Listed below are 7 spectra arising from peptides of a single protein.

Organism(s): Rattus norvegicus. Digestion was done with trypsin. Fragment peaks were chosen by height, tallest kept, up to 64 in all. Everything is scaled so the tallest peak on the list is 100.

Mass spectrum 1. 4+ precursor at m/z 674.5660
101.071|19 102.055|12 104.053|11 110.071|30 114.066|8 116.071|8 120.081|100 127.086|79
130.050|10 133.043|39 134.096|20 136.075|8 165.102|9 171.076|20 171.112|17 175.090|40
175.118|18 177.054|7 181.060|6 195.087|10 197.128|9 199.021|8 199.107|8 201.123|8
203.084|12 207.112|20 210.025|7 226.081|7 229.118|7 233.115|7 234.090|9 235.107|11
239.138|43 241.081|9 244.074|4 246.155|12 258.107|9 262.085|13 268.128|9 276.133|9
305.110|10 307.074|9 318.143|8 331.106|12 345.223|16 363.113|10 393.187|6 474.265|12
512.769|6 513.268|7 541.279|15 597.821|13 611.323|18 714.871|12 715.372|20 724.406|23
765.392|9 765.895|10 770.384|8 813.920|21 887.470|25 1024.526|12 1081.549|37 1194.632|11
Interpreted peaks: 175.118: y_1; 246.155: y_2; 345.223: y_3; 474.265: y_4; 611.323: y_5; 724.406: y_6; 887.470: y_7; 1024.526: y_8; 512.769: y_8^2; 1081.549: y_9; 541.279: y_9^2; 1194.632: y_10; 597.821: y_10^2; 714.871: y_12^2; 765.392: y_13^2; 813.920: y_14^2; 203.084: b_2; 363.113: b_3; 175.090: a_2; 171.112: internal LG; 195.087: internal GH; 199.107: internal PT; 201.123: internal EV-28; 207.112: internal SF-28; 229.118: internal EV; 234.090: internal C[Carbamidomethyl]T-28; 235.107: internal SF; 244.074: internal C[Carbamidomethyl]T-18; 258.107: internal QE; 262.085: internal C[Carbamidomethyl]T; 276.133: internal FQ; 101.071: imm. Q; 102.055: imm. E; 104.053: imm. M; 110.071: imm. H; 120.081: imm. F; 133.043: imm. C(cam); 136.075: imm. Y; 513.268: y_8^2 M+1; 715.372: y_12^2 M+1; 765.895: y_13^2 M+1
What it could be:
1) AMC[Carbamidomethyl]TSFQENPTSFLGHYLHEVAR - 99%

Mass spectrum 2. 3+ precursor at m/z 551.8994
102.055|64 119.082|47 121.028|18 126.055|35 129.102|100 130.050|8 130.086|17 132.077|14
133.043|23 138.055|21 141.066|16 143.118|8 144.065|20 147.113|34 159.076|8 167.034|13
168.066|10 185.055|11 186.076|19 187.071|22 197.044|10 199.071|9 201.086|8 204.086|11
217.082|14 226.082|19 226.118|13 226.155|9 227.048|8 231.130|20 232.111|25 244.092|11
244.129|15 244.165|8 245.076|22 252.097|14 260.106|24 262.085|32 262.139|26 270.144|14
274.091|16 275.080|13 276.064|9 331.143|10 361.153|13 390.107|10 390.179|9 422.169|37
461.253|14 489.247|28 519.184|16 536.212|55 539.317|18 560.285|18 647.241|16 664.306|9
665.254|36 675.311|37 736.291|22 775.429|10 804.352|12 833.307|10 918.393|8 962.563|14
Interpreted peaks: 147.113: y_1; 262.139: y_2; 422.169: y_3; 536.212: y_4; 665.254: y_5; 736.291: y_6; 390.179: b_3; 489.247: b_4; 560.285: b_5; 675.311: b_6; 804.352: b_7; 918.393: b_8; 129.102: y_1-18; 130.086: y_1-17; 244.129: y_2-18; 519.184: y_4-17; 647.241: y_5-18; 833.307: y_7-17; 461.253: a_4; 331.143: internal C[Carbamidomethyl]VA; 361.153: internal TC[Carbamidomethyl]V; 390.107: internal NC[Carbamidomethyl]D; 102.055: imm. E; 133.043: imm. C(cam)
What it could be:
1) KTC[Carbamidomethyl]VADENAENC[Carbamidomethyl]DK - 99%

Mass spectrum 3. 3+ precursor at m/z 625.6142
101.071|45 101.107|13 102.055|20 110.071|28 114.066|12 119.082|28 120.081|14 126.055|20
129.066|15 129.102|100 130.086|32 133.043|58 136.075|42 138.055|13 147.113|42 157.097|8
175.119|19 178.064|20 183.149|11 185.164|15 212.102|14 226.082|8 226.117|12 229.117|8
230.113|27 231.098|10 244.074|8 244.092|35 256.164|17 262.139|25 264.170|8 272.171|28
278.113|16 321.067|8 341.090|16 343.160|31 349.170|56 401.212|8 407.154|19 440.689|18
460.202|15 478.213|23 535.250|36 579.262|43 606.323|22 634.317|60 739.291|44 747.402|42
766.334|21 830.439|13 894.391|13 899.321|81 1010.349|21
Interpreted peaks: 147.113: y_1; 262.139: y_2; 349.170: y_3; 478.213: y_4; 579.262: y_5; 739.291: y_6; 899.321: y_7; 535.250: b_4; 634.317: b_5; 747.402: b_6; 129.102: y_1-18; 130.086: y_1-17; 460.202: y_4-18; 231.098: y_4-17^2; 1010.349: y_8-17; 830.439: b_7-18; 101.107: a_1; 264.170: a_2; 606.323: a_5; 212.102: internal TQ-18; 226.082: internal NE-18; 229.117: internal EV; 230.113: internal TQ; 244.092: internal NE; 278.113: internal YN; 321.067: internal C[Carbamidomethyl]C[Carbamidomethyl]; 343.160: internal NEV; 407.154: internal YNE; 101.071: imm. Q; 102.055: imm. E; 133.043: imm. C(cam); 136.075: imm. Y
What it could be:
1) KYNEVLTQC[Carbamidomethyl]C[Carbamidomethyl]TESDK - 99%

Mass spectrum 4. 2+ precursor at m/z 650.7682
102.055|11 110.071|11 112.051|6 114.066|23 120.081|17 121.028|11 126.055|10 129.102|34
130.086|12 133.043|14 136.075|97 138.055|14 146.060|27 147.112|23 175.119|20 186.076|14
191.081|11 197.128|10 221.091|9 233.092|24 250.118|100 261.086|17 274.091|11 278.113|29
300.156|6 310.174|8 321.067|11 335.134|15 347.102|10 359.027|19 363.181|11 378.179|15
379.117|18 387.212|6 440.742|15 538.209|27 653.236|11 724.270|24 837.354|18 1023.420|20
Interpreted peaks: 147.112: y_1; 378.179: y_3; 538.209: y_4; 653.236: y_5; 724.270: y_6; 837.354: y_7; 1023.420: y_9; 278.113: b_2; 335.134: b_3; 129.102: y_1-18; 130.086: y_1-17; 261.086: b_2-17; 250.118: a_2; 221.091: internal YG; 300.156: internal GEL; 321.067: internal C[Carbamidomethyl]C[Carbamidomethyl]; 347.102: internal ADC[Carbamidomethyl]; 102.055: imm. E; 133.043: imm. C(cam); 136.075: imm. Y
What it could be:
1) NYGELADC[Carbamidomethyl]C[Carbamidomethyl]AK - 99%

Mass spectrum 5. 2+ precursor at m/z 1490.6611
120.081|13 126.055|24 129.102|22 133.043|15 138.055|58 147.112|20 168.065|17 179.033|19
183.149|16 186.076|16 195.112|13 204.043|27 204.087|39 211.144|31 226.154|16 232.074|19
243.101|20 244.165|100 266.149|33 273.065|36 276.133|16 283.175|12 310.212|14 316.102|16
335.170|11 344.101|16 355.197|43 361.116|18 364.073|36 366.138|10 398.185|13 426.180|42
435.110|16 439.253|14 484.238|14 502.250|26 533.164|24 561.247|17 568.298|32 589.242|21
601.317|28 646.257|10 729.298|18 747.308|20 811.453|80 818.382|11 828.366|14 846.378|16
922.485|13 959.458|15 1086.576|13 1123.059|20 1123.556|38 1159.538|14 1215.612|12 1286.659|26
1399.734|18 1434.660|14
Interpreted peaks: 147.112: y_1; 244.165: y_2; 502.250: y_4; 601.317: y_5; 811.453: y_7; 1086.576: y_9; 1215.612: y_10; 1286.659: y_11; 1399.734: y_12; 1123.059: y_20^2; 204.043: b_1; 364.073: b_2; 435.110: b_3; 129.102: y_1-18; 226.154: y_2-18; 355.197: y_3-18; 484.238: y_4-18; 922.485: y_8-17; 266.149: internal PPA; 310.212: internal PLV; 361.116: internal C[Carbamidomethyl]AE; 426.180: internal PPAC[Carbamidomethyl]; 439.253: internal PLVE; 568.298: internal PLVEE; 589.242: internal PPAC[Carbamidomethyl]Y; 120.081: imm. F; 133.043: imm. C(cam); 1123.556: y_20^2 M+1
What it could be:
1) [Carbamyl]-C[Carbamidomethyl]C[Carbamidomethyl]AEGDPPAC[Carbamidomethyl]YGTVLAEFQPLVEEPK - 90%

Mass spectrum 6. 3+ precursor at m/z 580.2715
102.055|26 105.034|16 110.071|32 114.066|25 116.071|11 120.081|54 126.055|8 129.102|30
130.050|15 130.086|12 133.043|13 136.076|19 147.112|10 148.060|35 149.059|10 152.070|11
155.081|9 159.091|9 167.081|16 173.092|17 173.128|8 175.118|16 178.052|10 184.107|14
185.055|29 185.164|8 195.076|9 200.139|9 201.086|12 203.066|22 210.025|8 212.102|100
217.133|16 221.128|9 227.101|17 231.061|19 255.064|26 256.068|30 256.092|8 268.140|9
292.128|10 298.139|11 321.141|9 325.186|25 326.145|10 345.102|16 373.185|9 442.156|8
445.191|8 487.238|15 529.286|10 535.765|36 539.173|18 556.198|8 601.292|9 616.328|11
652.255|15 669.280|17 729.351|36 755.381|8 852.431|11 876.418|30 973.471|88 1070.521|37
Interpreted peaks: 148.060: y_1; 445.191: y_4; 601.292: y_5; 729.351: y_6; 876.418: y_7; 973.471: y_8; 487.238: y_8^2; 1070.521: y_9; 535.765: y_9^2; 231.061: b_2; 345.102: b_3; 442.156: b_4; 556.198: b_5; 669.280: b_6; 130.050: y_1-18; 201.086: y_2-18; 539.173: b_5-17; 652.255: b_6-17; 203.066: a_2; 184.107: internal NP-28; 212.102: internal NP; 227.101: internal PE; 298.139: internal PEA; 325.186: internal PNL; 326.145: internal NPN; 373.185: internal PFQ; 529.286: internal PFQR; 755.381: internal PFQRPE; 102.055: imm. E; 120.081: imm. F
What it could be:
1) DDNPNLPPFQRPEAE - 99%

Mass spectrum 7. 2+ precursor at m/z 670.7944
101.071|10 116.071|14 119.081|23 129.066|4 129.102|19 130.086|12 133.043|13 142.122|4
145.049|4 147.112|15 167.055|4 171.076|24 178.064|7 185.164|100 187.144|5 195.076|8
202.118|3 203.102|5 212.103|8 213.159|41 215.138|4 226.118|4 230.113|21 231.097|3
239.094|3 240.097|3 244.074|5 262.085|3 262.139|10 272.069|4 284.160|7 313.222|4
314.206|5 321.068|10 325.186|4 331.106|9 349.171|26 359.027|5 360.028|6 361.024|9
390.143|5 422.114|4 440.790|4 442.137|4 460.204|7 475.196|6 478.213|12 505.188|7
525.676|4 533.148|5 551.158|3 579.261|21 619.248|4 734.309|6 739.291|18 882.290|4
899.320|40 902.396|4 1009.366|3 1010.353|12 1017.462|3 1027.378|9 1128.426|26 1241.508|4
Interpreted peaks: 147.112: y_1; 262.139: y_2; 349.171: y_3; 478.213: y_4; 579.261: y_5; 739.291: y_6; 899.320: y_7; 1027.378: y_8; 1128.426: y_9; 1241.508: y_10; 213.159: b_2; 314.206: b_3; 129.102: y_1-18; 130.086: y_1-17; 460.204: y_4-18; 882.290: y_7-17; 1009.366: y_8-18; 1010.353: y_8-17; 505.188: y_8-18^2; 185.164: a_2; 187.144: internal LT-28; 202.118: internal TQ-28; 203.102: internal TE-28; 212.103: internal TQ-18; 215.138: internal LT; 230.113: internal TQ; 231.097: internal TE; 244.074: internal C[Carbamidomethyl]T-18; 262.085: internal C[Carbamidomethyl]T; 321.068: internal C[Carbamidomethyl]C[Carbamidomethyl]; 390.143: internal TQC[Carbamidomethyl]; 422.114: internal C[Carbamidomethyl]C[Carbamidomethyl]T; 551.158: internal C[Carbamidomethyl]C[Carbamidomethyl]TE; 101.071: imm. Q; 133.043: imm. C(cam)
What it could be:
1) VLTQC[Carbamidomethyl]C[Carbamidomethyl]TESDK - 99%

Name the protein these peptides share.
Albumin (Alb, P02770).

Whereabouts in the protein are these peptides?
KTCVADENAENCDK (75-88), NYGELADCCAK (107-117), DDNPNLPPFQRPEAE (131-145), AMCTSFQENPTSFLGHYLHEVAR (146-168), KYNEVLTQCCTESDK (184-198), VLTQCCTESDK (188-198), CCAEGDPPACYGTVLAEFQPLVEEPK (384-409).

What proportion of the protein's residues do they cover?
104 of 608 residues (17%).